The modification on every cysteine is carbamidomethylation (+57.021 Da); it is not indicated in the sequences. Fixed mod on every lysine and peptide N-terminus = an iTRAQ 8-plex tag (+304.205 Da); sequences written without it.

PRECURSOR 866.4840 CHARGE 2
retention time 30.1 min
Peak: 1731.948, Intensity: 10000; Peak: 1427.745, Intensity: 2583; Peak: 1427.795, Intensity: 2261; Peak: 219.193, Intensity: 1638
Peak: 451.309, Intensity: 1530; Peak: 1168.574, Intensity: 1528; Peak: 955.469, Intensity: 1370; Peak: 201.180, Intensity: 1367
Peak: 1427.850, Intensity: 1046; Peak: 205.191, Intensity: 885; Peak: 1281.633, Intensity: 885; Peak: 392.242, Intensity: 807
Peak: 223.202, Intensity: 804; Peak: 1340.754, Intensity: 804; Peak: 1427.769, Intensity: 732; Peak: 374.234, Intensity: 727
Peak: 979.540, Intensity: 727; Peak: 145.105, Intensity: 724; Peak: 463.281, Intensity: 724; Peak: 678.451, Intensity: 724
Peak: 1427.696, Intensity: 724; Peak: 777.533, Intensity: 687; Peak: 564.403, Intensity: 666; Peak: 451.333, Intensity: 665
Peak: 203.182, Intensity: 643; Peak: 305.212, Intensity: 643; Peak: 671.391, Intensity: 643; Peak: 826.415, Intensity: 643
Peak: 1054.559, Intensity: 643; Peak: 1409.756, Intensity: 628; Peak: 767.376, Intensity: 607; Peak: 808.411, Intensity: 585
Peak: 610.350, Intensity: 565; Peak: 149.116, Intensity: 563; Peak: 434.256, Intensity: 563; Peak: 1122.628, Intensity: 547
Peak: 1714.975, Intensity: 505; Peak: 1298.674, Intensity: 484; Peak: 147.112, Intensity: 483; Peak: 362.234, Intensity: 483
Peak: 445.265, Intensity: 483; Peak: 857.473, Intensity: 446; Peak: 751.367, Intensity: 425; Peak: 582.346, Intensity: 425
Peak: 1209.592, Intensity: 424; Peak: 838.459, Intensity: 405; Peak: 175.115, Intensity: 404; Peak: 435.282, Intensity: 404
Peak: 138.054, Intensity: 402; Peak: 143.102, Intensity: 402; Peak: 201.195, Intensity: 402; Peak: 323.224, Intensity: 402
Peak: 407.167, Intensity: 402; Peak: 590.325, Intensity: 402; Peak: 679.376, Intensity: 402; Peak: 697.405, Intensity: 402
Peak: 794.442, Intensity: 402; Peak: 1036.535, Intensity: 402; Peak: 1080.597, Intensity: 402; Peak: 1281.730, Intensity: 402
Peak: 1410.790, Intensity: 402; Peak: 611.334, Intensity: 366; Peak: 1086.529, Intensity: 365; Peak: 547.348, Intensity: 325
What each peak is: y2 at 564.403; y3 at 678.451; y7 at 1122.628; y9 at 1340.754; b1 at 392.242; b2 at 463.281; b3 at 610.350; b5 at 826.415; b6 at 955.469; b8 at 1168.574; b2-H2O at 445.265; b4-H2O at 679.376; b5-H2O at 808.411; b7-H2O at 1036.535; a2 at 435.282; a3 at 582.346; precursor-H2O 2+ at 857.473; tag ion at 305.212
Candidate: SAFSEEVNIK [secure, 99%]
Elemental formula: C63[13C]14H126N18[15N]2O24
Monoisotopic mass: 1730.9664 Da
Precursor mass error: -7.5 ppm
Bond coverage: 7 of 9
Neutral mass: 1730.953 Da
Residues whose order the peaks leave open: S4-E5, I9-K10

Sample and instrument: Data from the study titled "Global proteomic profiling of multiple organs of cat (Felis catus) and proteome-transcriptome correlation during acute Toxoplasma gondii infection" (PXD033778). Origin (species): Felis catus. The sample: time: 7 days post-infection. The sample was digested using trypsin. Instrument: TripleTOF 5600.